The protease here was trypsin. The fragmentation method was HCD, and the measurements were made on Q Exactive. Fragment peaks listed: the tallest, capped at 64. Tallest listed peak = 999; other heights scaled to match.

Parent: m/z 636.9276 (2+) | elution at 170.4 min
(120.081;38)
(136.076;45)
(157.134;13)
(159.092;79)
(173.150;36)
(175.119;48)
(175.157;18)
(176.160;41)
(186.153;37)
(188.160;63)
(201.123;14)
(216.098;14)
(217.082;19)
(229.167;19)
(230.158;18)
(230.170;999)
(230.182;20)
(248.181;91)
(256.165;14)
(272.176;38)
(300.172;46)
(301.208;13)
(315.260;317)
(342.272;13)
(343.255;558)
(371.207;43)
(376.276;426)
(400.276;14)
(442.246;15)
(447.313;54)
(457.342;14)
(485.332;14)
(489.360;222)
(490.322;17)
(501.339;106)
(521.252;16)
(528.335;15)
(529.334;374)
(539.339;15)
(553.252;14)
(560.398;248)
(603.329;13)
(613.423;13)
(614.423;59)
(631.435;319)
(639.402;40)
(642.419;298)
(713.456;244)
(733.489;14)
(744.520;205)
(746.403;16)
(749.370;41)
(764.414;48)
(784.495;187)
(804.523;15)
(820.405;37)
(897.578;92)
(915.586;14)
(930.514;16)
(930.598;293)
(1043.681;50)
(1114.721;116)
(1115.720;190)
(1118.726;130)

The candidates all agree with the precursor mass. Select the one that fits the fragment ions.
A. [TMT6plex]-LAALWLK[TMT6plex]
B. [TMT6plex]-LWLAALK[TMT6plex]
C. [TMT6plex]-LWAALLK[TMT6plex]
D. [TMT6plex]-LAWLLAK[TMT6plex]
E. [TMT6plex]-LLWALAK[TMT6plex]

B fits best. Matched b and y ions per candidate: 7 for A, 12 for B, 8 for C, 7 for D and 9 for E.

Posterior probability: 99%
Annotated peaks:
ion	m/z
y1	376.276
y2	489.360
y3	560.398
y4	631.435
y5	744.520
y6	930.598
b1	343.255
b2	529.334
b3	642.419
b4	713.456
b5	784.495
b6	897.578
y4-H2O	613.423
a1	315.260
a2	501.339
a3	614.423
LAA internal	256.165
WL-CO internal	272.176
WL internal	300.172
WLA internal	371.207
WLAA internal	442.246
imm. W	159.092
cleaved tag	230.170